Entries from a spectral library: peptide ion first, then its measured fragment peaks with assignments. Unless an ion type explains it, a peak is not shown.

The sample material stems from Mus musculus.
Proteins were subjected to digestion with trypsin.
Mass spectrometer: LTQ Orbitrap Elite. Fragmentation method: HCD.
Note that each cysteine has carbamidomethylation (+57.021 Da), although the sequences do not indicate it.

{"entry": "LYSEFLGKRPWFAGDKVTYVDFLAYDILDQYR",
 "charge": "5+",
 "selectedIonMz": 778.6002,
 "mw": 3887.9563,
 "ms2": [[120.081,19,"immonium F"],[136.075,70,"immonium Y"],[175.119,11,"y1"],[201.123,12,"internal-VT"],[207.113,8,"internal-AY-CO"],[229.118,5,"internal-DI"],[235.108,9,"internal-AY"],[237.123,9,"internal-TY-CO"],[249.160,18,"a2"],[263.102,5,"internal-DF"],[265.118,10,"internal-TY"],[277.155,7,"b2"],[279.097,21,"internal-YD"],[338.182,10,"y2"],[347.680,6,"y5++"],[350.134,12,"internal-AYD"],[364.187,6,"b3"],[449.216,5,"y3-NH3"],[466.241,33,"y3"],[581.268,87,"y4"],[694.352,100,"y5"],[807.435,30,"y6"],[825.091,14,"b21+++"],[825.424,25,"b21+++ 13C"],[874.112,12,"b22+++"],[884.445,5,"b15++"],[911.807,12,"b23+++"],[922.463,34,"y7"],[935.487,7,"b24+++"],[935.818,13,"b24+++ 13C"],[998.026,7,"b17++"],[998.531,15,"b17++ 13C"],[1028.183,8,"b26+++"],[1028.522,20,"b26+++ 13C"],[1039.545,5,"b18-H2O++"],[1048.552,6,"b18++"],[1085.526,17,"y8"],[1156.568,7,"y9"],[1157.577,7,"y9 13C"],[1179.613,9,"b20++"],[1237.135,6,"b21++"],[1237.635,10,"b21++ 13C"],[1310.662,7,"b22++"]]}
Est. probability: 99%

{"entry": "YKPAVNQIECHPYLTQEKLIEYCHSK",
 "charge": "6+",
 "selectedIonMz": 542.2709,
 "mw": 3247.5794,
 "ms2": [[129.102,100,"y1-H2O"],[136.076,62,"immonium Y"],[147.113,13,"y1"],[234.145,12,"y2"],[268.165,12,"internal-PAV"],[292.165,15,"b2"],[371.205,10,"y3"],[382.211,9,"internal-PAVN"],[427.140,8,"internal-ECH"],[531.235,14,"y4"],[559.322,15,"b5"],[589.302,10,"y9++"],[691.334,11,"b17+++"],[694.298,16,"y5"],[709.343,9,"y11-NH3++"],[736.016,8,"y17+++"],[768.379,13,"y12++"],[823.340,22,"y6"],[824.918,8,"y13++"],[825.418,9,"y13++ 13C"],[906.451,8,"y14++"],[936.426,22,"y7"],[954.977,22,"y15++"],[1049.503,17,"y8"]]}
Est. probability: 99%

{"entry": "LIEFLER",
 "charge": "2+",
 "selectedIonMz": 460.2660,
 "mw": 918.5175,
 "ms2": [[120.081,9,"immonium F"],[175.119,14,"y1"],[199.181,66,"a2"],[215.139,3,"internal-IE-CO"],[227.176,15,"b2"],[243.135,4,"internal-IE"],[304.162,5,"y2"],[347.179,3,"y5++"],[417.246,6,"y3"],[564.315,24,"y4"],[675.347,9,"y5-H2O"],[693.356,100,"y5"],[806.441,14,"y6"]]}
Est. probability: 99%